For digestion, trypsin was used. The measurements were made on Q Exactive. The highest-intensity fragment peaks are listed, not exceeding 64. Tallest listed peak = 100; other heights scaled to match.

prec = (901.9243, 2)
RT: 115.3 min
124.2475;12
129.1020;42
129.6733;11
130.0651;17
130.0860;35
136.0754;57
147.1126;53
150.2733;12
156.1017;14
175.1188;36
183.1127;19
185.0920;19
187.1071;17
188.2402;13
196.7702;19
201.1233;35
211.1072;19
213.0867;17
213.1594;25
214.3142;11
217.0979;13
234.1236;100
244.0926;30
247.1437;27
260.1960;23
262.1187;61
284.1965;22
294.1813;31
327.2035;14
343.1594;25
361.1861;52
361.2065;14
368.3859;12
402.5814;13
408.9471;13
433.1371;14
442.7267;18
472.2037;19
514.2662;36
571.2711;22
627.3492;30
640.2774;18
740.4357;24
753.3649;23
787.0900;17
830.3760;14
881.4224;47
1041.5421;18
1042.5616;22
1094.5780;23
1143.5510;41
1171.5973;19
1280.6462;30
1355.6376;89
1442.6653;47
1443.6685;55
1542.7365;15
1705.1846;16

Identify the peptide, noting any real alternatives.
NFVSPDYVQYWTQR, 99%

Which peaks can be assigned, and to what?
imm Y at 136.0754, y1+ at 175.1188, a2+ at 234.1236, b2+ at 262.1187, b3+ at 361.1861, y5+ at 753.3649, y6+ at 881.4224, y8+ at 1143.5510, y10+ at 1355.6376, y11+ at 1442.6653, y11+ 13C at 1443.6685